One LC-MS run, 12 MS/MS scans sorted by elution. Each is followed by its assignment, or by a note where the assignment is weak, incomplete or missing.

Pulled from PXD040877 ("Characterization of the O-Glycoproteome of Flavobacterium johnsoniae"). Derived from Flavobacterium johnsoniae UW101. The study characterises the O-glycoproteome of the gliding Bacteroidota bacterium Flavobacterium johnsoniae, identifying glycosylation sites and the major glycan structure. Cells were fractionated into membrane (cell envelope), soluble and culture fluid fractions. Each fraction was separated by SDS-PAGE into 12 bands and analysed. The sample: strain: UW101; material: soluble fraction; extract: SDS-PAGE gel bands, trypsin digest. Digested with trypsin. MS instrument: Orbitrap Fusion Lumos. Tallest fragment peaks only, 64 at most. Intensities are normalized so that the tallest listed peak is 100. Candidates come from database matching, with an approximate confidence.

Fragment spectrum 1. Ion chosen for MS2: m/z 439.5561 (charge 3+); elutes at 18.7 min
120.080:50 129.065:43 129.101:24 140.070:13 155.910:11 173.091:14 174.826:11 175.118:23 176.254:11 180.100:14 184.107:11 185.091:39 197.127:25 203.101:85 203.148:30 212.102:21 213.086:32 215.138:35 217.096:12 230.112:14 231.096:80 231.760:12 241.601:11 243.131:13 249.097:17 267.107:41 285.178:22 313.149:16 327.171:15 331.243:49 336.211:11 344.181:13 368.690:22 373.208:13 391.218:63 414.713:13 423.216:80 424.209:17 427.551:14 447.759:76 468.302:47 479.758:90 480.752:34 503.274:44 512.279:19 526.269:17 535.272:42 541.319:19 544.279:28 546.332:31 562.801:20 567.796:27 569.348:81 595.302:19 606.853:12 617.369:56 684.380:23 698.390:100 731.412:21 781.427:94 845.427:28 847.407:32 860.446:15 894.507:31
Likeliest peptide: GATELM(ox)ETHK(me2)R [leaning]; else GATELM(ox)ETHKR(me2) [doubtful]
Localization is not certain.
Peaks accounted for (first sequence):
120.080 50 ?
129.065 43 b2
129.101 24 ?
140.070 13 ?
155.910 11 ?
173.091 14 ?
174.826 11 ?
175.118 23 y1
176.254 11 ?
180.100 14 ?
184.107 11 ?
185.091 39 ?
197.127 25 ?
203.101 85 ?
203.148 30 ?
212.102 21 b3-18
213.086 32 ?
215.138 35 ?
217.096 12 ?
230.112 14 b3
231.096 80 ?
231.760 12 ?
241.601 11 ?
243.131 13 ?
249.097 17 ?
267.107 41 ?
285.178 22 y4^2+
313.149 16 ?
327.171 15 ?
331.243 49 y2
336.211 11 ?
344.181 13 int. TEL
368.690 22 ?
373.208 13 ?
391.218 63 y6-64^2+
414.713 13 ?
423.216 80 y6^2+
424.209 17 ?
427.551 14 ?
447.759 76 y7-64^2+
468.302 47 y3
479.758 90 y7^2+
480.752 34 ?
503.274 44 ?
512.279 19 y8-64^2+
526.269 17 ?
535.272 42 y8-18^2+
541.319 19 ?
544.279 28 y8^2+
546.332 31 ?
562.801 20 ?
567.796 27 ?
569.348 81 y4
595.302 19 ?
606.853 12 ?
617.369 56 ?
684.380 23 ?
698.390 100 y5
731.412 21 ?
781.427 94 y6-64
845.427 28 y6
847.407 32 ?
860.446 15 ?
894.507 31 y7-64

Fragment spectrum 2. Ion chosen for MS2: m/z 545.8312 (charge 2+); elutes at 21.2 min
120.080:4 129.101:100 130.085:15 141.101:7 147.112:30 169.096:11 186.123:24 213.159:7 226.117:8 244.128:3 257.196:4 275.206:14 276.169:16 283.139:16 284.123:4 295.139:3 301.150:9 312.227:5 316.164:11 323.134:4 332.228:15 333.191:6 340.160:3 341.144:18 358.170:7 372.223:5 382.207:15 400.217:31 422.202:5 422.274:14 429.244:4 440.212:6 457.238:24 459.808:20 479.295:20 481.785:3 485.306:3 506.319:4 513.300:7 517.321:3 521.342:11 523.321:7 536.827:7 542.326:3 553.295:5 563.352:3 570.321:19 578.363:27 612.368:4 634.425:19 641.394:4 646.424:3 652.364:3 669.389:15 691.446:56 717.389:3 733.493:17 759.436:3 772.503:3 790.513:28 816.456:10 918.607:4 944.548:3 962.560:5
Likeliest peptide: GDK(cam)VIVFKK [tentative]; else GDKVIVFK(cam)K [doubtful]
Localization is not certain.
Peaks accounted for (first sequence):
120.080 4 F immonium
129.101 100 y1-18
130.085 15 y1-17
141.101 7 ?
147.112 30 y1
169.096 11 ?
186.123 24 ?
213.159 7 ?
226.117 8 ?
244.128 3 ?
257.196 4 y2-18
275.206 14 y2
276.169 16 ?
283.139 16 ?
284.123 4 ?
295.139 3 ?
301.150 9 ?
312.227 5 int. VIV
316.164 11 ?
323.134 4 ?
332.228 15 ?
333.191 6 ?
340.160 3 b3-18
341.144 18 b3-17
358.170 7 b3
372.223 5 ?
382.207 15 ?
400.217 31 b7-17^2+
422.202 5 ?
422.274 14 y3
429.244 4 a4
440.212 6 b4-17
457.238 24 b4
459.808 20 y7^2+
479.295 20 ?
481.785 3 ?
485.306 3 ?
506.319 4 ?
513.300 7 int. DK(cam)VI
517.321 3 y8^2+
521.342 11 y4
523.321 7 ?
536.827 7 parent-18^2+
542.326 3 a5
553.295 5 b5-17
563.352 3 ?
570.321 19 b5
578.363 27 ?
612.368 4 ?
634.425 19 y5
641.394 4 a6
646.424 3 ?
652.364 3 b6-17
669.389 15 b6
691.446 56 ?
717.389 3 ?
733.493 17 y6
759.436 3 ?
772.503 3 ?
790.513 28 ?
816.456 10 b7
918.607 4 y7
944.548 3 b8
962.560 5 ?

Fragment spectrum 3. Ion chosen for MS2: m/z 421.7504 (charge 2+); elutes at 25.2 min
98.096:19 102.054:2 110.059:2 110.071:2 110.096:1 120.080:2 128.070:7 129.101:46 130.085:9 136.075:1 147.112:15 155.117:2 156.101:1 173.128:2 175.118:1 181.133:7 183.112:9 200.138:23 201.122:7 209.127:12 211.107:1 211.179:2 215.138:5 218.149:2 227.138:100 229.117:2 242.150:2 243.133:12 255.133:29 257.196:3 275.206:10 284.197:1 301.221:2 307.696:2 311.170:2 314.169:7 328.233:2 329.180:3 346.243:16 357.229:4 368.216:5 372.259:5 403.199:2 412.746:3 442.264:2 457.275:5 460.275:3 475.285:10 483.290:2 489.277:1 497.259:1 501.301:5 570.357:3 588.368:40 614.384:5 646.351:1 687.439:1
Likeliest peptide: (+26)-EVLEAKK [fairly confident]
Modified residues: an acetaldehyde adduct on the N-terminus; Order not shown by the fragments: none
Peaks accounted for:
98.096 19 ?
102.054 2 E immonium
110.059 2 ?
110.071 2 ?
110.096 1 ?
120.080 2 ?
128.070 7 a1
129.101 46 y1-18
130.085 9 y1-17
136.075 1 ?
147.112 15 y1
155.117 2 ?
156.101 1 ?
173.128 2 ?
175.118 1 ?
181.133 7 ?
183.112 9 ?
200.138 23 int. AK
201.122 7 ?
209.127 12 ?
211.107 1 ?
211.179 2 ?
215.138 5 int. LE-28
218.149 2 ?
227.138 100 a2
229.117 2 ?
242.150 2 ?
243.133 12 int. LE
255.133 29 b2
257.196 3 y2-18
275.206 10 y2
284.197 1 ?
301.221 2 ?
307.696 2 ?
311.170 2 int. EAK-18
314.169 7 int. LEA
328.233 2 y3-18
329.180 3 int. EAK
346.243 16 y3
357.229 4 ?
368.216 5 b3
372.259 5 ?
403.199 2 ?
412.746 3 parent-18^2+
442.264 2 int. LEAK
457.275 5 y4-18
460.275 3 ?
475.285 10 y4
483.290 2 ?
489.277 1 ?
497.259 1 b4
501.301 5 ?
570.357 3 y5-18
588.368 40 y5
614.384 5 ?
646.351 1 ?
687.439 1 y6

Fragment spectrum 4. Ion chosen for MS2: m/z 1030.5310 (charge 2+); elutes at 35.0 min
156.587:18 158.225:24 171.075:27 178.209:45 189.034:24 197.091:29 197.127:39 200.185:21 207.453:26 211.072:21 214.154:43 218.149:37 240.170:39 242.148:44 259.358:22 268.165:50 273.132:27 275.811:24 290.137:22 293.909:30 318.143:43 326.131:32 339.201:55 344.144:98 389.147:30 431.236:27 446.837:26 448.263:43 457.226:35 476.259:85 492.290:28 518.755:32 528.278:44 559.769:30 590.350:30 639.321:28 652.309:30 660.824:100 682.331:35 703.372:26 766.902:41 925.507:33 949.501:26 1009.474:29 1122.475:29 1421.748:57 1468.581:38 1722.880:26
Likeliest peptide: (+26)-QLAHYPYHVGQIVFYAK [fairly confident]
Modified residues: an acetaldehyde adduct on the N-terminus; Order not shown by the fragments: Q1-L2, P6-H8, G10-Q11, I12-V13, F14-Y15, A16-K17
Peaks accounted for:
156.587 18 ?
158.225 24 ?
171.075 27 ?
178.209 45 ?
189.034 24 ?
197.091 29 ?
197.127 39 ?
200.185 21 ?
207.453 26 ?
211.072 21 ?
214.154 43 ?
218.149 37 y2
240.170 39 a2
242.148 44 ?
259.358 22 ?
268.165 50 b2
273.132 27 ?
275.811 24 ?
290.137 22 ?
293.909 30 ?
318.143 43 ?
326.131 32 ?
339.201 55 b3
344.144 98 ?
389.147 30 ?
431.236 27 ?
446.837 26 ?
448.263 43 a4
457.226 35 ?
476.259 85 b4
492.290 28 ?
518.755 32 b8^2+
528.278 44 y4
559.769 30 b9-17^2+
590.350 30 ?
639.321 28 b5
652.309 30 b11-17^2+
660.824 100 b11^2+
682.331 35 int. PYHVGQ
703.372 26 ?
766.902 41 b13^2+
925.507 33 y8
949.501 26 ?
1009.474 29 ?
1122.475 29 ?
1421.748 57 y12
1468.581 38 ?
1722.880 26 ?

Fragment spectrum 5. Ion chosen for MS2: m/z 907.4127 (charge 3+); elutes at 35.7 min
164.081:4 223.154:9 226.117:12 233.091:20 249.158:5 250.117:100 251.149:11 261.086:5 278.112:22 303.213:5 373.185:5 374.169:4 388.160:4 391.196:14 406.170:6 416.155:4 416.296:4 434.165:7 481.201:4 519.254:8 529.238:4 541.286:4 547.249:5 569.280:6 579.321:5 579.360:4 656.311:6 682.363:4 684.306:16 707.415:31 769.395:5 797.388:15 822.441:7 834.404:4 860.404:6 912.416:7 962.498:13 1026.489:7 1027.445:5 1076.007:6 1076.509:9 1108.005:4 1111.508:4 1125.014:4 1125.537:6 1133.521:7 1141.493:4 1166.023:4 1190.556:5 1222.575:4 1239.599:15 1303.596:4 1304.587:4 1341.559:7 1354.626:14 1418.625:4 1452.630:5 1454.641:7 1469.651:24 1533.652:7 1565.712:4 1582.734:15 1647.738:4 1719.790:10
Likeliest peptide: NYLN(deam)GGGFLHIDDNYGM(ox)DQYIRK [fairly confident]
Modified residues: deamidation on N4 and oxidation on M17; Chemical formula: C120H174N32O39S; Order not shown by the fragments: N1-Y2, G5-I11, N14-Y15, G16-M17, R22-K23
Peaks accounted for:
164.081 4 ?
223.154 9 ?
226.117 12 ?
233.091 20 ?
249.158 5 ?
250.117 100 a2
251.149 11 ?
261.086 5 b2-17
278.112 22 b2
303.213 5 y2
373.185 5 b3-18
374.169 4 b3-17
388.160 4 ?
391.196 14 b3
406.170 6 ?
416.155 4 ?
416.296 4 y3
434.165 7 ?
481.201 4 int. HIDD
519.254 8 ?
529.238 4 b10-17^2+
541.286 4 ?
547.249 5 ?
569.280 6 ?
579.321 5 ?
579.360 4 y4
656.311 6 ?
682.363 4 ?
684.306 16 ?
707.415 31 y5
769.395 5 ?
797.388 15 ?
822.441 7 y6
834.404 4 ?
860.404 6 ?
912.416 7 ?
962.498 13 y8-64
1026.489 7 y8
1027.445 5 ?
1076.007 6 y19-64^2+
1076.509 9 y19-64^2+ M+1
1108.005 4 y19^2+
1111.508 4 ?
1125.014 4 ?
1125.537 6 ?
1133.521 7 ?
1141.493 4 ?
1166.023 4 ?
1190.556 5 ?
1222.575 4 ?
1239.599 15 y10-64
1303.596 4 y10
1304.587 4 ?
1341.559 7 ?
1354.626 14 y11-64
1418.625 4 y11
1452.630 5 ?
1454.641 7 ?
1469.651 24 y12-64
1533.652 7 y12
1565.712 4 ?
1582.734 15 y13-64
1647.738 4 ?
1719.790 10 y14-64

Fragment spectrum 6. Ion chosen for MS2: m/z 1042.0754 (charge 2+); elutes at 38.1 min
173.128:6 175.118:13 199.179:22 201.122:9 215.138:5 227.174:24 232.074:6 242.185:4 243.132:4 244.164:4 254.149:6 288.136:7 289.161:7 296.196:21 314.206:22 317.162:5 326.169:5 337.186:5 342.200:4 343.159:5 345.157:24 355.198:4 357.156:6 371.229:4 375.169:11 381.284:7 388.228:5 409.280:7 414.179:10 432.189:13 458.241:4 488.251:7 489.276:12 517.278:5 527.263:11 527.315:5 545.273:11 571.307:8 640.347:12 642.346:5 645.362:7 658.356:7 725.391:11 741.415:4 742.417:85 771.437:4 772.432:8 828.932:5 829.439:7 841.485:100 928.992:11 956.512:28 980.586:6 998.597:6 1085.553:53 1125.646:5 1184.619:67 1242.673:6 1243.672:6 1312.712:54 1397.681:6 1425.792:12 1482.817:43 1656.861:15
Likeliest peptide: unidentified

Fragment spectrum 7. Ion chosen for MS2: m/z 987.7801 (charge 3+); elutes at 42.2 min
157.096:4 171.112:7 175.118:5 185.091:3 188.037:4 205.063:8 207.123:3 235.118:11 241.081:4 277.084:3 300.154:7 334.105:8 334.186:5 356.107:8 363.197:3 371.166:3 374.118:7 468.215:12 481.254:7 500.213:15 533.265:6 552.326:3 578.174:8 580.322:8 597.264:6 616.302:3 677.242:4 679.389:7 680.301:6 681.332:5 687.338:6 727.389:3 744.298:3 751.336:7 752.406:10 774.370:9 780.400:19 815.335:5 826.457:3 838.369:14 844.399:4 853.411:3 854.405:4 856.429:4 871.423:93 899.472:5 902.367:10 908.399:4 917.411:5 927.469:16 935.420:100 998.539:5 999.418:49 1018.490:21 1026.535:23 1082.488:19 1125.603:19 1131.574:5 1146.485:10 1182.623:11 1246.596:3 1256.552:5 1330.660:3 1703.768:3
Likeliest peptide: GLEFPHVFVVGM(ox)EEDLFPSAMSM(diox)STR [tentative]; else GLEFPHVFVVGM(ox)EEDLFPSAM(diox)SMSTR [tentative]
Localization is not certain.
Peaks accounted for (first sequence):
157.096 4 ?
171.112 7 b2
175.118 5 y1
185.091 3 ?
188.037 4 ?
205.063 8 ?
207.123 3 ?
235.118 11 ?
241.081 4 ?
277.084 3 ?
300.154 7 b3
334.105 8 int. GM(ox)E
334.186 5 int. PHV
356.107 8 int. EED-18
363.197 3 y3
371.166 3 ?
374.118 7 int. EED
468.215 12 ?
481.254 7 int. FPHV
500.213 15 y9^2+
533.265 6 ?
552.326 3 ?
578.174 8 ?
580.322 8 int. PHVFV
597.264 6 ?
616.302 3 ?
677.242 4 ?
679.389 7 int. PHVFVV
680.301 6 ?
681.332 5 b6
687.338 6 ?
727.389 3 ?
744.298 3 y6
751.336 7 ?
752.406 10 a7
774.370 9 ?
780.400 19 b7
815.335 5 y7
826.457 3 ?
838.369 14 ?
844.399 4 ?
853.411 3 ?
854.405 4 ?
856.429 4 ?
871.423 93 ?
899.472 5 a8
902.367 10 y8
908.399 4 ?
917.411 5 ?
927.469 16 b8
935.420 100 ?
998.539 5 a9
999.418 49 y9
1018.490 21 ?
1026.535 23 b9
1082.488 19 ?
1125.603 19 b10
1131.574 5 ?
1146.485 10 y10
1182.623 11 b11
1246.596 3 ?
1256.552 5 ?
1330.660 3 ?
1703.768 3 ?

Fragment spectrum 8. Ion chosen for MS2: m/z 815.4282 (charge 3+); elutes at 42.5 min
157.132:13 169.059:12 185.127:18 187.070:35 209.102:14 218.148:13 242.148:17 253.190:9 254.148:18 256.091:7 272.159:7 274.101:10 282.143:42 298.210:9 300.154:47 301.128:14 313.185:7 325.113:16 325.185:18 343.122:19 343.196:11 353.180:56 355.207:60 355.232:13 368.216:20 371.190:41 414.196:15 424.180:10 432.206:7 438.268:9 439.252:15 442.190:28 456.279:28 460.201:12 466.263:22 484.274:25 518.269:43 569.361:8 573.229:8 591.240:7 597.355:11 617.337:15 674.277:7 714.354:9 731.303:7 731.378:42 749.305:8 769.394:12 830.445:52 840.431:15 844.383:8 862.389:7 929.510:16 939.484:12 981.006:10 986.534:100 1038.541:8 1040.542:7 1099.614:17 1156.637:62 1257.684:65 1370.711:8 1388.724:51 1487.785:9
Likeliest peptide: EGLALIN(deam)GTSVMTGIGVVNVYHAK [fairly confident]
Modified residues: deamidation on N7; Chemical formula: C108H178N28O34S; Order not shown by the fragments: E1-G2, N7-S10, A23-K24
Peaks accounted for:
157.132 13 int. LA-28
169.059 12 b2-18
185.127 18 int. LA
187.070 35 b2
209.102 14 int. HA
218.148 13 y2
242.148 17 int. GLA
253.190 9 ?
254.148 18 ?
256.091 7 int. N(deam)GT-18
272.159 7 a3
274.101 10 int. N(deam)GT
282.143 42 b3-18
298.210 9 int. LAL
300.154 47 b3
301.128 14 int. YH
313.185 7 int. VVN
325.113 16 ?
325.185 18 ?
343.122 19 ?
343.196 11 a4
353.180 56 b4-18
355.207 60 y3
355.232 13 int. GLAL
368.216 20 ?
371.190 41 b4
414.196 15 ?
424.180 10 ?
432.206 7 ?
438.268 9 ?
439.252 15 ?
442.190 28 ?
456.279 28 a5
460.201 12 ?
466.263 22 b5-18
484.274 25 b5
518.269 43 y4
569.361 8 a6
573.229 8 ?
591.240 7 ?
597.355 11 b6
617.337 15 y5
674.277 7 ?
714.354 9 y6-17
731.303 7 ?
731.378 42 y6
749.305 8 ?
769.394 12 ?
830.445 52 y7
840.431 15 ?
844.383 8 ?
862.389 7 ?
929.510 16 y8
939.484 12 ?
981.006 10 y19^2+
986.534 100 y9
1038.541 8 b11-18
1040.542 7 ?
1099.614 17 y10
1156.637 62 y11
1257.684 65 y12
1370.711 8 y13-18
1388.724 51 y13
1487.785 9 y14

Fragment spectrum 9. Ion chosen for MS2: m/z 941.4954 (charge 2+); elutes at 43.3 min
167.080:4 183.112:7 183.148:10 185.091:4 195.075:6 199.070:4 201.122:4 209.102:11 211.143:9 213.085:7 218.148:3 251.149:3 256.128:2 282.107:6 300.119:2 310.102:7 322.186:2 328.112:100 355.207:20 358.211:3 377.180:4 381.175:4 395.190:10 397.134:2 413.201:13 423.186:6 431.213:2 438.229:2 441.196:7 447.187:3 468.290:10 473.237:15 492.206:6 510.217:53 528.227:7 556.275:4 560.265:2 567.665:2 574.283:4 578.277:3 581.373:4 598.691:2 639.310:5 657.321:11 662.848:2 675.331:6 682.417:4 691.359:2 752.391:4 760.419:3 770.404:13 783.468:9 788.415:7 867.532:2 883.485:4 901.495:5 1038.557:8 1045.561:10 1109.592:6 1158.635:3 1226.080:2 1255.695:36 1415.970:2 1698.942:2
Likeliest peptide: (+26)-EGDLSVPIFDTTLIHAK [fairly confident]
Modified residues: an acetaldehyde adduct on the N-terminus; Order not shown by the fragments: E1-G2, F9-D10, A16-K17
Peaks accounted for:
167.080 4 ?
183.112 7 ?
183.148 10 int. PI-28
185.091 4 a2
195.075 6 b2-18
199.070 4 ?
201.122 4 y2-17
209.102 11 int. HA
211.143 9 int. PI
213.085 7 b2
218.148 3 y2
251.149 3 int. IH
256.128 2 ?
282.107 6 ?
300.119 2 a3
310.102 7 b3-18
322.186 2 int. IHA
328.112 100 b3
355.207 20 y3
358.211 3 int. PIF
377.180 4 ?
381.175 4 ?
395.190 10 ?
397.134 2 ?
413.201 13 a4
423.186 6 b4-18
431.213 2 int. DTTL
438.229 2 ?
441.196 7 b4
447.187 3 ?
468.290 10 y4
473.237 15 int. PIFD
492.206 6 ?
510.217 53 b5-18
528.227 7 b5
556.275 4 ?
560.265 2 ?
567.665 2 ?
574.283 4 int. PIFDT
578.277 3 ?
581.373 4 y5
598.691 2 ?
639.310 5 ?
657.321 11 ?
662.848 2 ?
675.331 6 int. PIFDTT
682.417 4 y6
691.359 2 ?
752.391 4 ?
760.419 3 ?
770.404 13 ?
783.468 9 y7
788.415 7 ?
867.532 2 ?
883.485 4 ?
901.495 5 ?
1038.557 8 ?
1045.561 10 y9
1109.592 6 ?
1158.635 3 y10
1226.080 2 ?
1255.695 36 y11
1415.970 2 ?
1698.942 2 ?

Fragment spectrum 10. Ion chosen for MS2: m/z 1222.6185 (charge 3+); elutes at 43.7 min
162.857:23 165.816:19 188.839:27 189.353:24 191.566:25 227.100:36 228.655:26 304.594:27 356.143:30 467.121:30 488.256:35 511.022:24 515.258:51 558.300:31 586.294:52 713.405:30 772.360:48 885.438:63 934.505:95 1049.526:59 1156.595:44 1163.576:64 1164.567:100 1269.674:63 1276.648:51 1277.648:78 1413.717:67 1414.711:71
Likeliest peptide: YTLHAGELTLGLVQPEELTWHIN(deam)DAIYVAGANR [tentative]; else YTLHAGELTLGLVQPEELTWHINDAIYVAGANR with an M+1 precursor [doubtful]; else YTLHAGELTLGLVQ(deam)PEELTWHINDAIYVAGANR [doubtful]
Peaks accounted for (first sequence):
162.857 23 ?
165.816 19 ?
188.839 27 ?
189.353 24 ?
191.566 25 ?
227.100 36 int. PE
228.655 26 ?
304.594 27 ?
356.143 30 int. PEE
467.121 30 ?
488.256 35 y5
511.022 24 ?
515.258 51 b4
558.300 31 a5
586.294 52 b5
713.405 30 ?
772.360 48 b7
885.438 63 b8
934.505 95 y9
1049.526 59 y10
1156.595 44 b11
1163.576 64 ?
1164.567 100 y11
1269.674 63 b12
1276.648 51 ?
1277.648 78 y12
1413.717 67 ?
1414.711 71 y13

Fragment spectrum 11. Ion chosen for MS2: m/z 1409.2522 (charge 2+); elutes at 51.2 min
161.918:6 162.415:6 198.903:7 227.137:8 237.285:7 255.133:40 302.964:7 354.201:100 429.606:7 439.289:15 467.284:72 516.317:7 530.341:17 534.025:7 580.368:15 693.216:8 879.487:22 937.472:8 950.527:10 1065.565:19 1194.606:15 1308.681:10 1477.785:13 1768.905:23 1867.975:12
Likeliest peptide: (+26)-IDVLINNAAVSGFGLLEGYSIDQVRK [tentative]
Peaks accounted for:
161.918 6 ?
162.415 6 ?
198.903 7 ?
227.137 8 a2
237.285 7 ?
255.133 40 b2
302.964 7 ?
354.201 100 b3
429.606 7 ?
439.289 15 a4
467.284 72 b4
516.317 7 ?
530.341 17 y4
534.025 7 ?
580.368 15 b5
693.216 8 ?
879.487 22 b8
937.472 8 ?
950.527 10 b9
1065.565 19 y9
1194.606 15 y10
1308.681 10 ?
1477.785 13 y13
1768.905 23 y16
1867.975 12 y17

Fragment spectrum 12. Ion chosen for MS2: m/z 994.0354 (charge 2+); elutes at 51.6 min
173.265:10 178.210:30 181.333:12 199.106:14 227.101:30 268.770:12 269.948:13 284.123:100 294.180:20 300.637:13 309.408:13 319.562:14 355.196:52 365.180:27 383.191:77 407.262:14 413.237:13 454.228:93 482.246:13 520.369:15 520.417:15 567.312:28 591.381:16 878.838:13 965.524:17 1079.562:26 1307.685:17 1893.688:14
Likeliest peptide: (+26)-EAGVALIDIGGGTTDLAIFK [fairly confident]
Modified residues: an acetaldehyde adduct on the N-terminus; Order not shown by the fragments: E1-A2, D8-G10, T13-D15, L16-A17, F19-K20
Peaks accounted for:
173.265 10 ?
178.210 30 ?
181.333 12 ?
199.106 14 a2
227.101 30 b2
268.770 12 ?
269.948 13 ?
284.123 100 b3
294.180 20 y2
300.637 13 ?
309.408 13 ?
319.562 14 ?
355.196 52 a4
365.180 27 b4-18
383.191 77 b4
407.262 14 y3
413.237 13 int. ALID
454.228 93 b5
482.246 13 ?
520.369 15 ?
520.417 15 ?
567.312 28 b6
591.381 16 y5
878.838 13 ?
965.524 17 b10
1079.562 26 b12
1307.685 17 y13
1893.688 14 ?